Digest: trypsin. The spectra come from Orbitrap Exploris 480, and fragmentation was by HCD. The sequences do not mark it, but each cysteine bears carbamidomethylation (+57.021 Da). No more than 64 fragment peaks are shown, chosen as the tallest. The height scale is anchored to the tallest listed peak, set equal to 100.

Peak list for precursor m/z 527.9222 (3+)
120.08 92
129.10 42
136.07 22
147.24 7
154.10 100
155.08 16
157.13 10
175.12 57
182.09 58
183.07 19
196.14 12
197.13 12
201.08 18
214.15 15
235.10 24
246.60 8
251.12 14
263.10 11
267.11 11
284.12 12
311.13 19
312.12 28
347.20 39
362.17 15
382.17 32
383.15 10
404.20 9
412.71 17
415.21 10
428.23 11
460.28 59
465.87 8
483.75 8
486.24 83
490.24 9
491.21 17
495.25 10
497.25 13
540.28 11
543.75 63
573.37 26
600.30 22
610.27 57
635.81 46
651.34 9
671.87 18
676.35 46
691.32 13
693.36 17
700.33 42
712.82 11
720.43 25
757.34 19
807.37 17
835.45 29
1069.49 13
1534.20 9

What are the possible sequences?
[-17.0265]-QAEAIDFMGASFRR [99%]

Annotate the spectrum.
175.12 is y1 | 693.36 is y6 | 347.20 is y6(2+) | 412.71 is y7(2+) | 486.24 is y8(2+) | 543.75 is y9(2+) | 600.30 is y10(2+) | 635.81 is y11(2+) | 700.33 is y12(2+) | 183.07 is b2 | 312.12 is b3 | 383.15 is b4 | 676.35 is y6-17 | 807.37 is y7-17 | 404.20 is y7-17(2+) | 1069.49 is y9-17 | 691.32 is y12-18(2+) | 155.08 is a2 | 284.12 is a3 | 120.08 is F immonium
Further peaks fit a co-eluting peptide: QIHEIKDFLLTAR (3+), giving 460.28 is y4 | 573.37 is y5 | 720.43 is y6 | 835.45 is y7